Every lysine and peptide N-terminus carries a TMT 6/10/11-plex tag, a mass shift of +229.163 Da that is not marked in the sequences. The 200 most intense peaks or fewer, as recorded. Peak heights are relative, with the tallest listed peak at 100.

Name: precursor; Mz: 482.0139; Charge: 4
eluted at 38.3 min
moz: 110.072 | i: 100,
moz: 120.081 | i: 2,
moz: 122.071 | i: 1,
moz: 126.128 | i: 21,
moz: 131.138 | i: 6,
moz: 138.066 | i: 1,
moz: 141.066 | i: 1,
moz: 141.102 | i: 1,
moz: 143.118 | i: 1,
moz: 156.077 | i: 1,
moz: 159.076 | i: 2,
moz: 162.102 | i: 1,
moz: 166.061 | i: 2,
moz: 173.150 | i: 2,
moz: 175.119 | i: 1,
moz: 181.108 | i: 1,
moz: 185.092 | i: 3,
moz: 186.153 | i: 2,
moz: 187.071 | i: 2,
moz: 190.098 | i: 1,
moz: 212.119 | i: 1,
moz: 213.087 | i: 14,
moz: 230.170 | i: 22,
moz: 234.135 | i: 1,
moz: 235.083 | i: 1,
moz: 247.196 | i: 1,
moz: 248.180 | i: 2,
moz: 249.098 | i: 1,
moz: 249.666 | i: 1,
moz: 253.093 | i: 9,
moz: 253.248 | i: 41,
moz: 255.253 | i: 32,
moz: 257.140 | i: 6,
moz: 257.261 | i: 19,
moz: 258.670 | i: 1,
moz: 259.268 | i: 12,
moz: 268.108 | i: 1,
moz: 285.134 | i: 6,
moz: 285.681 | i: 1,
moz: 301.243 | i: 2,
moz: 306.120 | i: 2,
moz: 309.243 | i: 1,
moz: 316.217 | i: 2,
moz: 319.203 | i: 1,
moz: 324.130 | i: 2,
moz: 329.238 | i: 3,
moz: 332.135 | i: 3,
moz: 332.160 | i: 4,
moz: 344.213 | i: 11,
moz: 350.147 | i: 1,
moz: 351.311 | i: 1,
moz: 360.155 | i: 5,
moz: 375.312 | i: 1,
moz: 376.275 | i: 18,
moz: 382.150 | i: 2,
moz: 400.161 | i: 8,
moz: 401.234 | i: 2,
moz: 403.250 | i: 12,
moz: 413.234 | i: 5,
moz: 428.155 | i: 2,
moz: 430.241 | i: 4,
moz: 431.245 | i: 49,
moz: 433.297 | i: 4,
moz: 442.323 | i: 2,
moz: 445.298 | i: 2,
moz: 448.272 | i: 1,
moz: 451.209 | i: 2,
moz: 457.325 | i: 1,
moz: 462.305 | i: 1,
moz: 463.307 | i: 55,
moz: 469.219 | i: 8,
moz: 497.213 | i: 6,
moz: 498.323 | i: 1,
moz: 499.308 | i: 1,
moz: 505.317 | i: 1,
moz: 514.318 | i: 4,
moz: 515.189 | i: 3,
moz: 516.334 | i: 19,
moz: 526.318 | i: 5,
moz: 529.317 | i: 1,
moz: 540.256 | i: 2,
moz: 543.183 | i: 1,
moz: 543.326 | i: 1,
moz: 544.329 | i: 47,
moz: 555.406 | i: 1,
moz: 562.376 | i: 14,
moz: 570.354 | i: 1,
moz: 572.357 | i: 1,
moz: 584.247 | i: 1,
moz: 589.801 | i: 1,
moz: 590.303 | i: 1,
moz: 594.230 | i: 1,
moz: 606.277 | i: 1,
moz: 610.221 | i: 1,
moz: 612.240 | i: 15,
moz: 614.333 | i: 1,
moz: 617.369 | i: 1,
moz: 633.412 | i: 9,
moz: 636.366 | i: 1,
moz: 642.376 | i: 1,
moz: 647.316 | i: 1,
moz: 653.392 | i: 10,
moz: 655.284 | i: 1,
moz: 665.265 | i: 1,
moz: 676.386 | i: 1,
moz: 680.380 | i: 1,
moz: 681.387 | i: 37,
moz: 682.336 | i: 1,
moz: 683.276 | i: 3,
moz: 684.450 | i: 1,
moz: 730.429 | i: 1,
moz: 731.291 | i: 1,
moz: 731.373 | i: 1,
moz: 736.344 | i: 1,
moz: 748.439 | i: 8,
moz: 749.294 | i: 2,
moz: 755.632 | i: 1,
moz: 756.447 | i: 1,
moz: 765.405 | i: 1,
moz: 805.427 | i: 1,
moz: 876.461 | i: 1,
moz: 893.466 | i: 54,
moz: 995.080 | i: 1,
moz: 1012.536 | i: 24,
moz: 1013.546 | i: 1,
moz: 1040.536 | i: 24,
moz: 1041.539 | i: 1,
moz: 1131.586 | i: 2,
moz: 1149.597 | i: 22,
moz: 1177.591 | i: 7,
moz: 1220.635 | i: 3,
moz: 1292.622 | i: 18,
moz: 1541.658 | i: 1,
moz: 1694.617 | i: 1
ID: NSIHPDFHDAVSK, probability 0.99
Modifications: only the fixed ones
Chemical formula: C80[13C]8H135N21[15N]2O25
Precursor mass error: +2.9 ppm
Matched intensity: 77%
Backbone bonds with an ion: 11 of 12
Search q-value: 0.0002
From protein: Alpha-dioxygenase PIOX (alphaDOX1, Q5GQ66)
Residues: 19-31
Observed mass: 1924.026 Da
Residues whose order the peaks leave open: P5-D6
Fragment ions: 110.072 = H immonium; 120.081 = F immonium; 126.128 = tag reporter; 131.138 = tag reporter; 159.076 = internal DA-CO; 185.092 = internal PD-CO; 187.071 = internal DA; 213.087 = internal PD; 230.170 = tag ion; 253.093 = internal HD; 257.140 = internal FH-CO; 285.134 = internal FH; 316.217 = a1; 324.130 = internal HDA; 344.213 = b1; 350.147 = internal HPD; 360.155 = internal PDF; 376.275 = y1; 400.161 = internal DFH; 403.250 = a2; 413.234 = b2-H2O; 431.245 = b2; 445.298 = y2-H2O; 463.307 = y2; 497.213 = internal HPDF; 515.189 = internal DFHD; 516.334 = a3; 526.318 = b3-H2O; 544.329 = b3; 562.376 = y3; 612.240 = internal PDFHD; 633.412 = y4; 653.392 = a4; 681.387 = b4; 682.336 = b10²⁺; 683.276 = internal PDFHDA; 730.429 = y5-H2O; 748.439 = y5; 893.466 = b6; 1012.536 = a7; 1013.546 = a7 M+1; 1040.536 = b7; 1041.539 = b7 M+1; 1149.597 = a8; 1177.591 = b8; 1292.622 = b9
Another precursor seems to contribute: FGLEEAHGK (3+), giving 433.297 = y2; 570.354 = y3; 676.386 = b4; 805.427 = b5; 876.461 = b6

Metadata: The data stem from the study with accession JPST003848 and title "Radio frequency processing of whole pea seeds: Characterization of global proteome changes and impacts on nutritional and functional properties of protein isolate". Sample source (organism): Lathyrus oleraceus subsp. oleraceus. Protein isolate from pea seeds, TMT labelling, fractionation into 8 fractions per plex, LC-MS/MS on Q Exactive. Sample details: material: seed protein isolate. Proteins were subjected to digestion with trypsin. Acquisition was done on Q Exactive.